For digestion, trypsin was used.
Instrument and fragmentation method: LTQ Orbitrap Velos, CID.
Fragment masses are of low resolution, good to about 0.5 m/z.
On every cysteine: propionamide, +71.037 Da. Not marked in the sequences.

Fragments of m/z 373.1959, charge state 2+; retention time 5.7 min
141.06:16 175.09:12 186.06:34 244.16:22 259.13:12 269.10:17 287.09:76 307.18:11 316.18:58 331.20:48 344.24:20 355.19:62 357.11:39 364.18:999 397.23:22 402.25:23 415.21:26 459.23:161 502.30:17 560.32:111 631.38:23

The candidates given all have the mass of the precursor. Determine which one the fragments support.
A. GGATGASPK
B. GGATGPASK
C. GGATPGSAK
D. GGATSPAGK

A
b and y ions with a match: 12 for A, 8 for B, 7 for C and 7 for D.

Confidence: 0.99
Assignments: [(244.16, "y2 +PK"), (331.20, "y3 +S"), (402.25, "y4 +A"), (459.23, "y5 +G"), (560.32, "y6 +T"), (631.38, "y7 +A"), (186.06, "b3 +GGA"), (287.09, "b4 +T"), (344.24, "b5 +G"), (415.21, "b6 +A"), (502.30, "b7 +S"), (269.10, "b4-H2O"), (397.23, "b6-H2O"), (364.18, "precursor-H2O 2+")]